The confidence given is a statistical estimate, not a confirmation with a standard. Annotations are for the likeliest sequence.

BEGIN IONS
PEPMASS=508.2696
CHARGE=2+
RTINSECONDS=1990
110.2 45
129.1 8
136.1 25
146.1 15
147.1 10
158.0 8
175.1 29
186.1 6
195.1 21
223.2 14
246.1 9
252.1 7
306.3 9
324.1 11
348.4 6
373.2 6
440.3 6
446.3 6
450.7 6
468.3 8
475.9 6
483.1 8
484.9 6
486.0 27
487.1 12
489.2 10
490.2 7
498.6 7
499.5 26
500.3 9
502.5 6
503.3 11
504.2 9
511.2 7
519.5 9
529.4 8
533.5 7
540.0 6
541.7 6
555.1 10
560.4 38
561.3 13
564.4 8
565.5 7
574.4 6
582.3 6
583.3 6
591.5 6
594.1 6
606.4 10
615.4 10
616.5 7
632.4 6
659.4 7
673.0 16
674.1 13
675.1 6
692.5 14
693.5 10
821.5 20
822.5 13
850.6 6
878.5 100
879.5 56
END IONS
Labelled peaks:
175.1 y1
529.4 y4
692.5 y5
821.5 y6
878.5 y7
195.1 b2
324.1 b3
158.0 y1-NH3
582.3 b5-H2O
583.3 b5-NH3
499.5 parent-H2O(2+)
136.1 imm Y
822.5 y6 M+1
879.5 y7 M+1
Leading candidate: HGEYLQIR (confidence 0.99)
PTMs: none
Molecular formula: C45H70N14O13
Precursor error: -0.0 ppm
Explained intensity: 41%
Bond coverage: 5 of 7
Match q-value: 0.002
Residues the ladder does not order: L5-I7

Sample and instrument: enzyme=trypsin. Acquisition: HCD on Orbitrap Fusion. MS2 resolution: low (0.5 m/z tolerance).